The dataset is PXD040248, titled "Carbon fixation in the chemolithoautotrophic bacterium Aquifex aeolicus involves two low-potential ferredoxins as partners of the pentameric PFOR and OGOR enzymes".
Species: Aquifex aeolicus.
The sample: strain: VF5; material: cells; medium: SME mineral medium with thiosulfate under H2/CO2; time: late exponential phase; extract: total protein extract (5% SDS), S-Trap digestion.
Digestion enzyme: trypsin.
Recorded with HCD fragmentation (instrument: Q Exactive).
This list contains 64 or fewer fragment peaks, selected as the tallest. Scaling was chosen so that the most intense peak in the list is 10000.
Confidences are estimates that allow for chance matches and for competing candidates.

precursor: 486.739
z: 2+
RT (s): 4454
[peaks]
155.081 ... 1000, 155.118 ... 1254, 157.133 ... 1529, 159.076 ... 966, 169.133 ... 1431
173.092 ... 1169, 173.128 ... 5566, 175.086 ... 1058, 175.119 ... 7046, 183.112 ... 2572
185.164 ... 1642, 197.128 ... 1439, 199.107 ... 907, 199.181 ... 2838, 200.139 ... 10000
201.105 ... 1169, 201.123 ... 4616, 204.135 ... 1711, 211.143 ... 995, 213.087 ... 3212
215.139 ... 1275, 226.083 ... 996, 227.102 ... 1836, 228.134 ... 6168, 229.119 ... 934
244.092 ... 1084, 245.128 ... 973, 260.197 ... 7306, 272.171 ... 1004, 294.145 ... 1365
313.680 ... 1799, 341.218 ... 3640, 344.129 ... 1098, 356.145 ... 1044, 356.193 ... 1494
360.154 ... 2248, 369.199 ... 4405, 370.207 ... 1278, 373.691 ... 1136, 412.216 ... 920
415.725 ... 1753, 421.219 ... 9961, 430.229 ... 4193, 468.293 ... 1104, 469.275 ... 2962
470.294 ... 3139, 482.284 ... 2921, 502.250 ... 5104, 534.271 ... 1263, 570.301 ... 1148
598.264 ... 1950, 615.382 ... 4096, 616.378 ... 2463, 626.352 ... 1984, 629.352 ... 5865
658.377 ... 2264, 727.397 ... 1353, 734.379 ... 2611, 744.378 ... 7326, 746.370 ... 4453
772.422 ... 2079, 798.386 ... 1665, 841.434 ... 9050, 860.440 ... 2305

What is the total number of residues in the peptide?
8 residues long.

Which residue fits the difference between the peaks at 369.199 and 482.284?
The spacing of 113.085 matches leucine or isoleucine (L/I), whose residue mass is 113.084.

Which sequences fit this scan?
MPDFLGHR
Match probability: 99%

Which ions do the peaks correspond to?
y1 (175.119), a2 (201.105), b3 (344.129), int. PDF (360.154), y3 (369.199), y7-H2O²⁺ (412.216), y7²⁺ (421.219), y4 (482.284), y5 (629.352), y6 (744.378), y7 (841.434)

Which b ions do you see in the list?
b3.

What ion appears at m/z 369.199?
m/z 369.199 is due to y3, that is, the last 3 residues (GHR), charge 1+.

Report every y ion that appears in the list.
y1, y3, y4, y5, y6 and y7.